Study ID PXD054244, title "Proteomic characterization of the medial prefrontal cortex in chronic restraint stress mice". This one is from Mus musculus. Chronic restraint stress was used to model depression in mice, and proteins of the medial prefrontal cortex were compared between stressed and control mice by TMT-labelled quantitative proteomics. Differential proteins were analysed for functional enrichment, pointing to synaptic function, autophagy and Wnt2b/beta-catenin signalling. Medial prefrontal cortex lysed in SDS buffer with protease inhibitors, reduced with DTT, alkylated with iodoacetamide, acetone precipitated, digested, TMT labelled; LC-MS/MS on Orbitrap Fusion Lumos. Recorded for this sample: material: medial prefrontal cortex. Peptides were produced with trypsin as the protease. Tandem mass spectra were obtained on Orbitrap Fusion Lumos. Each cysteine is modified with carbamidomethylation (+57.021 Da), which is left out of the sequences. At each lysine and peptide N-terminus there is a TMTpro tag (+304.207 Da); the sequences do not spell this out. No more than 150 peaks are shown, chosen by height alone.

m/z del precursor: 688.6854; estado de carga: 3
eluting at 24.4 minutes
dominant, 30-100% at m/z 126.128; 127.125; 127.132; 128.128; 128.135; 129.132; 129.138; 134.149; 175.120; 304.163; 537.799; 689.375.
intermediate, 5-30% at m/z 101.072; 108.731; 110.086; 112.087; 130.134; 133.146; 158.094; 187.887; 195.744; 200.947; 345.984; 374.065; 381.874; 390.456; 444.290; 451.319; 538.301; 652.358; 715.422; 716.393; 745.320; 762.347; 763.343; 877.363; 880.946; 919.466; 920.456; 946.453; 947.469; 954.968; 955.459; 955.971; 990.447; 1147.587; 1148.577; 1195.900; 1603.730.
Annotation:
126.128 tag reporter
304.163 y2
129.132 tag reporter
128.128 tag reporter
127.125 tag reporter
127.132 tag reporter
129.138 tag reporter
134.149 tag reporter
128.135 tag reporter
537.799 b7 2+
175.120 y1
762.347 y6
538.301 b7 2+ isotope
990.447 y8
1603.730 y14
877.363 y7
745.320 y6-NH3
880.946 b13 2+
158.094 y1-NH3
112.087 immonium R-NH3
101.072 immonium Q
130.134 tag reporter
133.146 tag reporter
Ranked matches: {"RPSSLNDLDQSQDER": 0.90}
Mods: only the fixed ones
Monoisotopic mass: 2063.0204 Da
Explained intensity: 73%
Bonds covered: 6 of 14
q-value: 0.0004
Protein match: Janus kinase and microtubule-interacting protein 3 (Jakmip3, Q5DTN8)
Residues: 381-395
Taxon: Mus musculus
Order taken from the database: P2-D7, Q10-D13